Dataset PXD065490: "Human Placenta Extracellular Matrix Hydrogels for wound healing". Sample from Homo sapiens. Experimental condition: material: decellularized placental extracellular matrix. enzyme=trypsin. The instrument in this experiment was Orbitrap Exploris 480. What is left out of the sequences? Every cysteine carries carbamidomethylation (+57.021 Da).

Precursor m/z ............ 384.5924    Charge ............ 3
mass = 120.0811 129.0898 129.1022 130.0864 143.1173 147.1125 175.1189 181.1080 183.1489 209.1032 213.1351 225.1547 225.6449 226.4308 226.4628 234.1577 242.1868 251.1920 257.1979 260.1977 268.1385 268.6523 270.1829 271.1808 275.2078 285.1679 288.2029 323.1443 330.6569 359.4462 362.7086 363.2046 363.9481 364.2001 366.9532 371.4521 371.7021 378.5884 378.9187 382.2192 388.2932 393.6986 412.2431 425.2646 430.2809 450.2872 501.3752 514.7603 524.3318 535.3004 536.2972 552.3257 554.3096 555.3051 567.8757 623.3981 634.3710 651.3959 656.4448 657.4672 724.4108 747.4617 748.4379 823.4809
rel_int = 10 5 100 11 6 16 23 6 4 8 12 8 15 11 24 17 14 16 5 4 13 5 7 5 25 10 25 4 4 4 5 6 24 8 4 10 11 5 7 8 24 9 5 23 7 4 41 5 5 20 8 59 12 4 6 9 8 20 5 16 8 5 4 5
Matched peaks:
- 147.1125: y1 +K
- 275.2078: y2 +K
- 388.2932: y3 +L
- 501.3752: y4 +L
- 251.1920: y4++
- 657.4672: y6 +GV
- 285.1679: b2 +QR
- 382.2192: b3 +P
- 552.3257: b5 +IG
- 651.3959: b6 +V
- 129.1022: y1-H2O
- 130.0864: y1-NH3
- 257.1979: y2-H2O
- 268.1385: b2-NH3
- 535.3004: b5-NH3
- 634.3710: b6-NH3
- 747.4617: b7-NH3
- 430.2809: b8-H2O++
- 524.3318: a5
- 623.3981: a6
- 378.5884: parent-H2O+++
- 378.9187: parent-NH3+++
- 270.1829: int. IGV
Best candidate: QRPIGVLLKK
Reliability: almost certain
Alternative assignments: -
Modified residues: none | Molecular formula: C53H98N16O12 | Monoisotopic mass: 1150.7550 Da | Backbone bonds with an ion: 8 of 9 | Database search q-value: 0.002 | Source protein: Cholesterol side-chain cleavage enzyme, mitochondrial (CYP11A1, P05108) | Cleavage: one end was not made by the enzyme